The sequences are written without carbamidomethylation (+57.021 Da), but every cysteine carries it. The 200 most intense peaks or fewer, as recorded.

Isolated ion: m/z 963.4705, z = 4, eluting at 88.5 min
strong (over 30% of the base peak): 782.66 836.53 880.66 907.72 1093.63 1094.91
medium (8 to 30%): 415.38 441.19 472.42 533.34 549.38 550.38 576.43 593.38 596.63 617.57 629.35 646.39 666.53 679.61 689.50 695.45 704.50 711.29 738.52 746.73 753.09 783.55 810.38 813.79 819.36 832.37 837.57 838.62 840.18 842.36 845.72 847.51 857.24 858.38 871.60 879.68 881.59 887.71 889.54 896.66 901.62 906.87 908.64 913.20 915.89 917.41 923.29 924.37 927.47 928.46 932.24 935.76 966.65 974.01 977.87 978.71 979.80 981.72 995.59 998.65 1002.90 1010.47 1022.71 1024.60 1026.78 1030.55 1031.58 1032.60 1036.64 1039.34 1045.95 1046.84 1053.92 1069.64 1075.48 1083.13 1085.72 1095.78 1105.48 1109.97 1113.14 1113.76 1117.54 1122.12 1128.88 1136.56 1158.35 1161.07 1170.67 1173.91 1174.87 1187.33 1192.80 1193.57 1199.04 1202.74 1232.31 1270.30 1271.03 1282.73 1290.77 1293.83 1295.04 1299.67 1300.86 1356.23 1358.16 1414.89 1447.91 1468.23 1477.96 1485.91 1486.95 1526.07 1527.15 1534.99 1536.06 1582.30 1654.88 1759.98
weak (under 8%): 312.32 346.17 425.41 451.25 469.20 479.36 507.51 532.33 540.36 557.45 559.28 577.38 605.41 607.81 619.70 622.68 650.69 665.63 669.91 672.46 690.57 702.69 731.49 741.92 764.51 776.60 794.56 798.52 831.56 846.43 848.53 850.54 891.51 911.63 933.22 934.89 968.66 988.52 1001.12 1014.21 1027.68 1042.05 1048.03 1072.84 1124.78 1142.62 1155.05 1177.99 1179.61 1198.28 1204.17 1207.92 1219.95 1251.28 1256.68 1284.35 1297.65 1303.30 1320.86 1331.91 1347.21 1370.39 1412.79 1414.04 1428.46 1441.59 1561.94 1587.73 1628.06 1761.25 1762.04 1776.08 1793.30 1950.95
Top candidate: LDSSQDGWHSWLIEHLWPQGPSTVDAAFLWDKK isolated at M+1 [65%]; LDSSQDGWHSWLIEHLWPQ[Deamidated]GPSTVDAAFLWDKK [20%]
A deamidated peptide is hard to tell from a heavier isotope of the unmodified one.
Observed mass: 3849.853 Da (M+1 peak)
Interpreted peaks (first sequence):
ion	m/z
y4	576.43
y5	689.50
y6	836.53
y7	907.72
y8	978.71
y9	1093.63
y10	1192.80
y11	1293.83
y13	1477.96
y14	1534.99
y16	1759.98
y16^2	880.66
y21^2	1219.95
b6	646.39
b10^2	557.45
b11	1299.67
b14	1654.88
b15^2	896.66
b18^2	1094.91
b20^2	1187.33
y5-NH3	672.46
b6-NH3	629.35
b22-H2O^2	1270.30
y4 13C	577.38
y5 13C	690.57
y6 13C	837.57
y7 13C	908.64
y8 13C	979.80
b11 13C	1300.86
y14 13C	1536.06

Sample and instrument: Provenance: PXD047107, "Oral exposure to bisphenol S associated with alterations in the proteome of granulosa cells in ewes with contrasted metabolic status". The sample was obtained from Ovis aries. The study examines how chronic oral bisphenol S exposure (0 or 50 µg/kg/day) affects the granulosa cell proteome of ewes on restricted or well-fed diets, in a 2x2 design with 4 pooled biological replicates per group. The sample: strain: Ile-de-France; material: granulosa cells from preovulatory follicles; fraction: gel band 2. Proteins were cut into peptides with trypsin. Acquisition instrument: LTQ Orbitrap Velos. Fragment tolerance: 0.5 m/z.